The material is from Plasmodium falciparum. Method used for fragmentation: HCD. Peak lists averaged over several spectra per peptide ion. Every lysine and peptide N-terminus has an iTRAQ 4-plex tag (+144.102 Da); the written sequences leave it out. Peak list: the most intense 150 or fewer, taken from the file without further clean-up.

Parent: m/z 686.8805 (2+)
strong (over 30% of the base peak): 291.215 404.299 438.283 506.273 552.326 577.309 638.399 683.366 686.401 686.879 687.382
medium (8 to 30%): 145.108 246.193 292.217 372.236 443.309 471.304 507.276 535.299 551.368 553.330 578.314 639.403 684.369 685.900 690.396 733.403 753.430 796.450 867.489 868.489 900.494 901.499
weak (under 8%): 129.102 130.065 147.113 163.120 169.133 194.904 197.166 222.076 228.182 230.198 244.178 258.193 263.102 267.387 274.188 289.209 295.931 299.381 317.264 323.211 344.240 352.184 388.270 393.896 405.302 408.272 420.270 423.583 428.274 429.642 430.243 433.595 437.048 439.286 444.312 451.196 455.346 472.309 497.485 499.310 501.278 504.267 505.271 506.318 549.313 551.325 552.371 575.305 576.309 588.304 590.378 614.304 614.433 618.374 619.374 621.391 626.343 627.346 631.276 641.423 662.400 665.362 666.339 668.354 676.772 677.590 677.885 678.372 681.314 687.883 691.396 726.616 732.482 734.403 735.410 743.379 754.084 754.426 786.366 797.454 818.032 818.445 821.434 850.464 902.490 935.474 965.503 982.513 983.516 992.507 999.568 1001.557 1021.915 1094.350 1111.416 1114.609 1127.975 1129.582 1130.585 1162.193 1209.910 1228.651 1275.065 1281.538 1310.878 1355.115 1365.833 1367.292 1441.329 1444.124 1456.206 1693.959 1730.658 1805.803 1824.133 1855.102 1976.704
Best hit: VFDAIMNFK - 0.99
Molecular formula: C59[13C]6H101N13[15N]2O15S
Monoisotopic mass: 1371.7464 Da
Intensity explained: 53%
Order not shown by the fragments: none
Assignments: 145.108 [tag ion], 244.178 [b1], 263.102 [int. FD], 274.188 [y1-NH3], 291.215 [y1], 292.217 [y1 isotope], 420.270 [y2-H2O], 438.283 [y2], 439.286 [y2 isotope], 506.273 [b3], 507.276 [b3 isotope], 535.299 [y3-NH3], 549.313 [a4], 552.326 [y3], 553.330 [y3 isotope], 577.309 [b4], 578.314 [b4 isotope], 662.400 [a5], 665.362 [y4-H2O], 666.339 [y4-NH3], 678.372 [precursor-NH3 2+], 683.366 [y4], 684.369 [y4 isotope], 686.879 [precursor 2+], 687.382 [precursor 2+ isotope], 687.883 [precursor 2+ 2nd isotope], 690.396 [b5], 691.396 [b5 isotope], 796.450 [y5], 797.454 [y5 isotope], 821.434 [b6], 850.464 [y6-NH3], 867.489 [y6], 868.489 [y6 isotope], 935.474 [b7], 982.513 [y7], 983.516 [y7 isotope], 1129.582 [y8], 1130.585 [y8 isotope]